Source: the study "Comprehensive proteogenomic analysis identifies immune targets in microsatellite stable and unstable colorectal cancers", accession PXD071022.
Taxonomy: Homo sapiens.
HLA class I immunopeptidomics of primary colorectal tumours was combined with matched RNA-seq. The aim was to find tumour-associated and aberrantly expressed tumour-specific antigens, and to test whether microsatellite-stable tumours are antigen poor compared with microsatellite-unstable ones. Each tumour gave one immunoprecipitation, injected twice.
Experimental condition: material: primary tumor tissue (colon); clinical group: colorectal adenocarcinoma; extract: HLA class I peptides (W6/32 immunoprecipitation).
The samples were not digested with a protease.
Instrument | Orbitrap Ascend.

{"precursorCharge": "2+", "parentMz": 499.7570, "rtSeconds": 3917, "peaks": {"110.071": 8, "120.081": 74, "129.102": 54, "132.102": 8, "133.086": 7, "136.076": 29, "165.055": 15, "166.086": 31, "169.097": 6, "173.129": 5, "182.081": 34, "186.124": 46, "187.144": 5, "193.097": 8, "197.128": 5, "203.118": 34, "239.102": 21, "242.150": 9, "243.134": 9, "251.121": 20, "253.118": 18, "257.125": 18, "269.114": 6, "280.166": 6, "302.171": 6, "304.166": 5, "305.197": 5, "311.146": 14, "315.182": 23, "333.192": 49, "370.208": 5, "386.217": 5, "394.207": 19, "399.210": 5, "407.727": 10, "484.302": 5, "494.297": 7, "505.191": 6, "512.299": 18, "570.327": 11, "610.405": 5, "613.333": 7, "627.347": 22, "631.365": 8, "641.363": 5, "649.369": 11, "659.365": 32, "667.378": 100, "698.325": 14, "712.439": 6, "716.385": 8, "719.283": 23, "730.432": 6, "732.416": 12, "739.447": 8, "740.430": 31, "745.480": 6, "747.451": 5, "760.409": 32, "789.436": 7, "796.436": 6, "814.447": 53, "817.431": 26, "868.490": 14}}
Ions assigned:
- imm. F, 120.081
- imm. Y, 136.076
- y1, 182.081
- y2, 239.102
- b3, 399.210
- a4, 484.302
- b4, 512.299
- a5, 631.365
- b5, 659.365
- a6, 732.416
- b6, 760.409
- a7, 789.436
- b7, 817.431
Proposed sequence: RQNLFTGY (prob. 0.95)
Formula: C45H67N13O13 | Calculated monoisotopic mass: 997.4981 Da | Precursor error: +1.3 ppm | Bond coverage: 5 of 7 | From protein: Transcription factor Gibbin (AHDC1, Q5TGY3) | Position in protein: 832-839 | Protein's organism: Homo sapiens
Probable co-eluting peptide: GKFPSLLTH/2 at m/z 500.29, with b2 186.124, y2 257.125, b3 333.192, y3 370.208, y5 570.327, y6 667.378, y7 814.447